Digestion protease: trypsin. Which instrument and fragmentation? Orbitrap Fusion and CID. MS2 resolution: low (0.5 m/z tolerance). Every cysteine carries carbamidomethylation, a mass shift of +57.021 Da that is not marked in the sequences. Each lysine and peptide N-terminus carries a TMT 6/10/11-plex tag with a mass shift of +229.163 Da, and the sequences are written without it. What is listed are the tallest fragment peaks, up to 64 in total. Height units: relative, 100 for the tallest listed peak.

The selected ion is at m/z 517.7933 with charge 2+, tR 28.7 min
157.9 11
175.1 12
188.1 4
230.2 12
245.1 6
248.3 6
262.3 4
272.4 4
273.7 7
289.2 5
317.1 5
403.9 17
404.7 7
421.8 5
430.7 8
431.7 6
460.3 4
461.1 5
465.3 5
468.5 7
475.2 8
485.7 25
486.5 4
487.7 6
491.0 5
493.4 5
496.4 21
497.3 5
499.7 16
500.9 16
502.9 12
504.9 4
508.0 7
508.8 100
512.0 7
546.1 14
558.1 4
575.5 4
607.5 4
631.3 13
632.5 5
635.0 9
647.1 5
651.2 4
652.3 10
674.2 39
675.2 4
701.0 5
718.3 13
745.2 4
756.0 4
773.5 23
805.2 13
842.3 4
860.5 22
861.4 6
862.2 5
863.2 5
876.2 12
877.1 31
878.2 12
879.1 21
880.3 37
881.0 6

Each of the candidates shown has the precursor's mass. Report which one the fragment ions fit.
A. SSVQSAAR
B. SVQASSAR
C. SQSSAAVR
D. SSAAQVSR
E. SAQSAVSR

D: SSAAQVSR. b and y ions matched: 7 for A, 5 for B, 5 for C, 12 for D and 8 for E.

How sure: confident, 99%
Identified fragments:
175.1	y1
631.3	y6
718.3	y7
317.1	b1
403.9	b2
475.2	b3
546.1	b4
674.2	b5
773.5	b6
860.5	b7
842.3	b7-H2O
289.2	a1
508.8	prec-H2O++
675.2	b5 isotope
861.4	b7 isotope